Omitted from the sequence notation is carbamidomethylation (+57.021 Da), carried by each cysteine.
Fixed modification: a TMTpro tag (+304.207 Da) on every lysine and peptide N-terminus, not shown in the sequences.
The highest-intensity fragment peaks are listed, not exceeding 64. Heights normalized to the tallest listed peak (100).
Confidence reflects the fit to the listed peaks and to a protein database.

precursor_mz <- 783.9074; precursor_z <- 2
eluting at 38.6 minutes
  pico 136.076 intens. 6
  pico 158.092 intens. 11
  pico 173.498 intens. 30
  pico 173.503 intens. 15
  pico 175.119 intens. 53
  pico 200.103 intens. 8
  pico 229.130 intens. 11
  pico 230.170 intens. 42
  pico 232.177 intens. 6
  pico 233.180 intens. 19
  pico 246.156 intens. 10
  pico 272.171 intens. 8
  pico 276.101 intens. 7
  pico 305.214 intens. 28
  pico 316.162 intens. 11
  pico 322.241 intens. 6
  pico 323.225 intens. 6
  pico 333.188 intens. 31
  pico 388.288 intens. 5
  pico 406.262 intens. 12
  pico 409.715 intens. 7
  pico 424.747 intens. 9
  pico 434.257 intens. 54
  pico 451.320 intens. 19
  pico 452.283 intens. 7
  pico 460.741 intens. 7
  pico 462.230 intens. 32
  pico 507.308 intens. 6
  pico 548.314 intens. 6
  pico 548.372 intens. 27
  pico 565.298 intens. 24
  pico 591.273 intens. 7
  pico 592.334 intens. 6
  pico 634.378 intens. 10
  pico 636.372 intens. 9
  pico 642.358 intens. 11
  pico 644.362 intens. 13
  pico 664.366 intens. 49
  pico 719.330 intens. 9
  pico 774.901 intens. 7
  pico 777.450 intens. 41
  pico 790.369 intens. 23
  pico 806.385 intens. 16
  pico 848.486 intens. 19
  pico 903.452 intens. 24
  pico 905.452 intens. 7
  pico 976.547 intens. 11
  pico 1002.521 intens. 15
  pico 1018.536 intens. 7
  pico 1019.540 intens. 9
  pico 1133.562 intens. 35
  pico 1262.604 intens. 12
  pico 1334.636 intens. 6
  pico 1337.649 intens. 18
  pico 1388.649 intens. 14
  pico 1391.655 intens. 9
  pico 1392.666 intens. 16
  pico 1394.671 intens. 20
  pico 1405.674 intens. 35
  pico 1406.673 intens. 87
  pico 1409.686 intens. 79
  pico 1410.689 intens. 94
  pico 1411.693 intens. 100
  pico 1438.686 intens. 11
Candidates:
1. EMVLAQEESAR	0.99
PTMs: only the fixed ones
Molecular formula: C59[13C]7H112N16[15N]2O23S
Intensity explained: 39%
Backbone bonds with an ion: 10 of 10
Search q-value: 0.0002
Source protein: ELKS/RAB6-interacting/CAST family member 1 (Erc1, A0A8I6GKZ4)
Position in protein: 861-871
Species: Rattus norvegicus
Fragment matches: 175.119 -> y1; 246.156 -> y2; 333.188 -> y3; 462.230 -> y4; 591.273 -> y5; 719.330 -> y6; 790.369 -> y7; 903.452 -> y8; 1002.521 -> y9; 1133.562 -> y10; 434.257 -> b1; 565.298 -> b2; 664.366 -> b3; 777.450 -> b4; 848.486 -> b5; 976.547 -> b6; 158.092 -> y1-NH3; 229.130 -> y2-NH3; 316.162 -> y3-NH3; 406.262 -> a1; 636.372 -> a3; 774.901 -> parent-H2O 2+; 305.214 -> whole tag

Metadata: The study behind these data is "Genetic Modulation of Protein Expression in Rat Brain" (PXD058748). The specimen is from Rattus norvegicus. Recorded for this sample: material: whole brain. enzyme=trypsin. Note that the data were acquired on Orbitrap Fusion with HCD fragmentation.